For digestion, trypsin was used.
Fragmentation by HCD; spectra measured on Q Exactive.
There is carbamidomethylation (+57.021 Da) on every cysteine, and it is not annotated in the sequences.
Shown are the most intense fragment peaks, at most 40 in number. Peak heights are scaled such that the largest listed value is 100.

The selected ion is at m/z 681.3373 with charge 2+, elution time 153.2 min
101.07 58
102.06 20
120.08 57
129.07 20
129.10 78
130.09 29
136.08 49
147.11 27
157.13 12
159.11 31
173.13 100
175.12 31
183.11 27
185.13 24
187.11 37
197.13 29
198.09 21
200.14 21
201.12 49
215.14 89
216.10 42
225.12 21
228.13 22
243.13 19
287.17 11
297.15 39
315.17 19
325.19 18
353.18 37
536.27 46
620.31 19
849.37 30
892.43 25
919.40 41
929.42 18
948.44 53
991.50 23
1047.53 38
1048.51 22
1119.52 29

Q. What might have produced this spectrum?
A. GASVVVNDLGGDMK (99%)

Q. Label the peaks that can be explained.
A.
mz,ion
101.07,a2
129.07,b2
129.10,y1-H2O
130.09,y1-NH3
147.11,y1
198.09,b3-H2O
216.10,b3
228.13,int(LGG)
287.17,a4
297.15,b4-H2O
315.17,b4
620.31,y6
849.37,y8
948.44,y9
1047.53,y10

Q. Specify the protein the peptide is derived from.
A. Peroxisomal multifunctional enzyme type 2 (TRIADDRAFT_19721, B3RJ25, Trichoplax adhaerens), residues 31 to 44.

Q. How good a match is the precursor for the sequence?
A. The expected m/z is 681.3401, making the error -4.1 ppm.

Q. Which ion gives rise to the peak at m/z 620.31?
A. At m/z 620.31: y6, corresponding to the last 6 residues (LGGDMK), charge 1+.